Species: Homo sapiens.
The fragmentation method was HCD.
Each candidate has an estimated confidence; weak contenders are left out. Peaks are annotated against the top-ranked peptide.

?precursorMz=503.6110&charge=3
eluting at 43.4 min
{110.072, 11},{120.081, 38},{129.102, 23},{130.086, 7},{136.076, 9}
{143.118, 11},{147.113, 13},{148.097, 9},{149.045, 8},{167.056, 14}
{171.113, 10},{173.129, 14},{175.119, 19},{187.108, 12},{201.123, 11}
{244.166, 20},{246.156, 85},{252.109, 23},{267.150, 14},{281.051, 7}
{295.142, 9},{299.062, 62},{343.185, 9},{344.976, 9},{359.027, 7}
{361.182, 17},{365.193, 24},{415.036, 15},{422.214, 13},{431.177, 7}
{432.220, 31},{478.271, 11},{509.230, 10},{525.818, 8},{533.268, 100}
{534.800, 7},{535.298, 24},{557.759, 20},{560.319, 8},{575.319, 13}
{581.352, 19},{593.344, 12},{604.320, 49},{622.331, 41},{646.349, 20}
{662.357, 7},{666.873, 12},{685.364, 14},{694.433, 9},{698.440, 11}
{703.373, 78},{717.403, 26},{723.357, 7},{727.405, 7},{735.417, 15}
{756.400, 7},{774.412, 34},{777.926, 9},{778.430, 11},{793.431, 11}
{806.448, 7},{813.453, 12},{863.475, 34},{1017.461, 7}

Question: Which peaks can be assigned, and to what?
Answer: 175.12 -> y1; 246.16 -> y2; 361.18 -> y3; 432.22 -> y4; 533.27 -> y5; 646.35 -> y6; 703.37 -> y7; 774.41 -> y8; 252.11 -> b2; 365.19 -> b3; 422.21 -> b4; 535.30 -> b5; 622.33 -> b6; 735.42 -> b7; 806.45 -> b8; 863.48 -> b9; 685.36 -> y7-H2O; 343.19 -> y7-H2O^2; 756.40 -> y8-H2O; 604.32 -> b6-H2O; 717.40 -> b7-H2O; 143.12 -> int. IG-CO; 171.11 -> int. IG; 173.13 -> int. IS-CO; 201.12 -> int. IS; 110.07 -> immonium H

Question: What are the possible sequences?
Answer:
1. NHIGISIAGLTADAR (prob. 99%)